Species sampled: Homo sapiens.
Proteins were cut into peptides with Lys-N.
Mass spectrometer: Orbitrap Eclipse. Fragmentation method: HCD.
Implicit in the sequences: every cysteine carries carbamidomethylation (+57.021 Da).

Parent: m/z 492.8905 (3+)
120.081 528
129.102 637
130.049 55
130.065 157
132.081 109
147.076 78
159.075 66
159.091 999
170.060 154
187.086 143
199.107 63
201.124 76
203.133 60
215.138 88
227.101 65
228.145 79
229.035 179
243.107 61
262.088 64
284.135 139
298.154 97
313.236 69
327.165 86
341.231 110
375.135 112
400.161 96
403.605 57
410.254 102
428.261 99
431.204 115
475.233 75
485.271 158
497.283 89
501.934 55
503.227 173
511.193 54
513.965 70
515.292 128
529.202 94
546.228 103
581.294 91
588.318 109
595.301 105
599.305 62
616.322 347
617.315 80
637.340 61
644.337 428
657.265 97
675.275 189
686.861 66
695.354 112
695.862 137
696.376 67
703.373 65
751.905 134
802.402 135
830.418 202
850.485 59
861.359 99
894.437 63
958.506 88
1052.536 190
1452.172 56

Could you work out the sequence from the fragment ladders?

A precursor at m/z 492.8905 with charge 3+ means a neutral mass of 1475.650 Da.

y series, reading in from the C-terminus, initial value water plus a proton (19.018):
y1 147.076: +128.058 = Q
y2 284.135: +137.059 = H
y3 431.204: +147.069 = F
y4 546.228: +115.024 = D
y5 675.275: +129.047 = E
y6 861.359: +186.084 = W
MH+ minus the last y ion: 615.30 = a gap (residues unknown)

The b ladder begins at 1.007 (a proton) and is read from the N-terminus:
b(n) 503.227: +502.220 = a gap (residues unknown)
b(n) 616.322: +113.095 = L/I
b(n) 802.402: +186.080 = W

That gives [502.220]LWEDFHQ; these steps do not settle the rest. Read L as L or I.

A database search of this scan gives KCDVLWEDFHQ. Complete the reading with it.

KC(+57.02)DV accounts for the 502.220 gap (calc. 502.221).
Calculated mass 1475.650 Da; observed 1475.650 Da.

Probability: 99%
Peak assignments: 120.081 (imm F), 130.049 (y1-NH3), 147.076 (y1), 159.091 (imm W), 284.135 (y2), 375.135 (internal-CDV), 400.161 (internal-DFH), 431.204 (y3), 475.233 (a4), 503.227 (b4), 529.202 (y4-NH3), 546.228 (y4), 588.318 (a5), 616.322 (b5), 657.265 (y5-H2O), 675.275 (y5), 802.402 (b6), 861.359 (y6)